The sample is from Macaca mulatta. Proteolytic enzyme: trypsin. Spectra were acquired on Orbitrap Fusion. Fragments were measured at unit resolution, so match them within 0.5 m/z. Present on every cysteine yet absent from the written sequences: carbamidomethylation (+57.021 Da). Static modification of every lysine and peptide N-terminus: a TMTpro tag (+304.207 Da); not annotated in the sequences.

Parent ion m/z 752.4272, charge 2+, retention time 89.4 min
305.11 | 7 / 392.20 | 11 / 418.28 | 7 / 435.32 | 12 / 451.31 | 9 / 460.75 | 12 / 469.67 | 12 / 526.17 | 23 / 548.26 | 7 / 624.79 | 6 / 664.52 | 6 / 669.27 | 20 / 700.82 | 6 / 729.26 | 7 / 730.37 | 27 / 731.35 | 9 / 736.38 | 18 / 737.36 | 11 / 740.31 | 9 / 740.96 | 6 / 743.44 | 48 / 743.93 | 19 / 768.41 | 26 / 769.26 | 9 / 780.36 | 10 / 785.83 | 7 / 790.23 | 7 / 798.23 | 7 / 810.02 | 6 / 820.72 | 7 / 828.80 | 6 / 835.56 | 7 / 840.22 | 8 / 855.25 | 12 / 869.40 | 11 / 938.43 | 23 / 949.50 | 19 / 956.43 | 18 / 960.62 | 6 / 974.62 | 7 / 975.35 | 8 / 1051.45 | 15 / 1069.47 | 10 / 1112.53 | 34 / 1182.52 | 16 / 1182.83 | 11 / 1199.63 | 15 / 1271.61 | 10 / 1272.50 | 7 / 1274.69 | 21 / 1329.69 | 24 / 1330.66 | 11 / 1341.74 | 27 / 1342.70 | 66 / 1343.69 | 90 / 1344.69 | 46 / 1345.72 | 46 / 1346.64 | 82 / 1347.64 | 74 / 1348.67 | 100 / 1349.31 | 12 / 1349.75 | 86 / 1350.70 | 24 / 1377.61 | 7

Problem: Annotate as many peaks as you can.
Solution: [(435.32, "y3 +LFR"), (548.26, "y4 +I"), (736.38, "y6 +TS"), (835.56, "y7 +V"), (949.50, "y8 +N"), (1112.53, "y9 +Y"), (392.20, "b1 +S"), (669.27, "b3 +YN"), (768.41, "b4 +V"), (869.40, "b5 +T"), (956.43, "b6 +S"), (1069.47, "b7 +I"), (1182.52, "b8 +L"), (1329.69, "b9 +F"), (305.11, "y2-NH3"), (938.43, "b6-H2O"), (1051.45, "b7-H2O"), (740.31, "a4"), (743.44, "parent-H2O++"), (769.26, "b4 isotope"), (1330.66, "b9 isotope")]

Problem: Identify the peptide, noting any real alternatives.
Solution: SYNVTSILFR
Probability correct: 0.99

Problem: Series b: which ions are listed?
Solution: b1, b3, b4, b5, b6, b7, b8 and b9.

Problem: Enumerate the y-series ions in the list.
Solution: y3, y4, y6, y7, y8 and y9.